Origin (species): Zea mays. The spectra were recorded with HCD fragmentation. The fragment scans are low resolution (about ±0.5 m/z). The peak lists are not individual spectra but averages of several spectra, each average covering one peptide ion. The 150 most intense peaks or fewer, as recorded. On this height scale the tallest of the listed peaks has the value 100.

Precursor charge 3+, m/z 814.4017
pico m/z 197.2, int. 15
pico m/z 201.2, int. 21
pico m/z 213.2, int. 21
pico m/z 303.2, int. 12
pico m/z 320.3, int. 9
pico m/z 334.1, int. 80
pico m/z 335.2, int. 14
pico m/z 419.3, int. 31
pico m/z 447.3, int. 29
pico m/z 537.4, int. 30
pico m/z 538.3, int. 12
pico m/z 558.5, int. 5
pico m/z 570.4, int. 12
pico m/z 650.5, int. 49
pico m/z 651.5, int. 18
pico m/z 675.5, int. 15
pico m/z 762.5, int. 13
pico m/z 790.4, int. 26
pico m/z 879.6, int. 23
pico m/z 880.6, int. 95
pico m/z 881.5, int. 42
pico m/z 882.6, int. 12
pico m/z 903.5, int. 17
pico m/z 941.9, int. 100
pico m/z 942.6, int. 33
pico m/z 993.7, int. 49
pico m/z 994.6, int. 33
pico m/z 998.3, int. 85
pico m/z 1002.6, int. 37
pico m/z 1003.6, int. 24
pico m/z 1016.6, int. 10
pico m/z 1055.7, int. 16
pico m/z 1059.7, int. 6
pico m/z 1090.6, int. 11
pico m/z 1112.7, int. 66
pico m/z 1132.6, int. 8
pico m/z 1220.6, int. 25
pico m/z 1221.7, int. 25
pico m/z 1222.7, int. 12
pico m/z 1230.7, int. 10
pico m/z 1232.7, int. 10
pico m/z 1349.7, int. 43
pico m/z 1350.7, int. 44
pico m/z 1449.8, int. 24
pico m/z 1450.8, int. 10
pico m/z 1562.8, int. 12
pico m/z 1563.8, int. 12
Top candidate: MSDLIYRPEDEVLTELENFK (99%)
Mods: none
Chemical formula: C108H169N25O37S
Calculated mass: 2440.1832 Da
Order not shown by the fragments: M1-D3, Y6-R7, P8-D10, T14-E15, E17-K20
Peak labels: 941.9 = y15++, 880.6 = y7, 998.3 = y16++, 334.1 = b3, 993.7 = y8, 650.5 = y5, 1350.7 = b11 M+1, 1349.7 = b11, 881.5 = y7 M+1, 994.6 = y8 M+1, 419.3 = a4, 537.4 = y4, 447.3 = b4, 1221.7 = y10, 1220.6 = b10, 879.6 = b7, 201.2 = b2-H2O, 651.5 = y5 M+1, 675.5 = b11++, 762.5 = y6-NH3, 1563.8 = y13 M+1, 1562.8 = y13, 538.3 = y4 M+1, 1222.7 = y10 M+1